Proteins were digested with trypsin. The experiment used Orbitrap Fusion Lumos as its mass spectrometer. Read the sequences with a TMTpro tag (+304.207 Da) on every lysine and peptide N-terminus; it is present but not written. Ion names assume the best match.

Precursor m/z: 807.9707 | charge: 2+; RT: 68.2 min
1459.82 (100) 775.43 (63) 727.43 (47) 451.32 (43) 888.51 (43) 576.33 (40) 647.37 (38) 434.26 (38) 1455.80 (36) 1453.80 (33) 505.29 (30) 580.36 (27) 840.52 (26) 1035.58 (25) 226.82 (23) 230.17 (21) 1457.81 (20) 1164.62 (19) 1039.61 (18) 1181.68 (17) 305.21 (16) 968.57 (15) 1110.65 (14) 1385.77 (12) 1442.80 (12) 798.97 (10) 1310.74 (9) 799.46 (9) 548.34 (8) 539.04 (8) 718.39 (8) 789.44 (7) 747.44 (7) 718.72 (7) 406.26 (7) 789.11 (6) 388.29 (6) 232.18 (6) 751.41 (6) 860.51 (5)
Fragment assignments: [(451.32, "y1"), (580.36, "y2"), (727.43, "y3"), (840.52, "y4"), (968.57, "y5"), (1039.61, "y6"), (1110.65, "y7"), (1181.68, "y8"), (434.26, "b1"), (505.29, "b2"), (576.33, "b3"), (647.37, "b4"), (775.43, "b5"), (888.51, "b6"), (1035.58, "b7"), (1164.62, "b8"), (406.26, "a1"), (548.34, "a3"), (747.44, "a5"), (860.51, "a6"), (798.97, "precursor-H2O++"), (799.46, "precursor-NH3++"), (305.21, "whole tag")]
Possible identities:
* EAAAQLFEK - high
PTMs: only the fixed ones | Calculated monoisotopic mass: 1613.9274 Da | Precursor mass error: -0.3 ppm | Intensity explained: 64% | Backbone bonds with an ion: 8 of 8 | Order taken from the database: none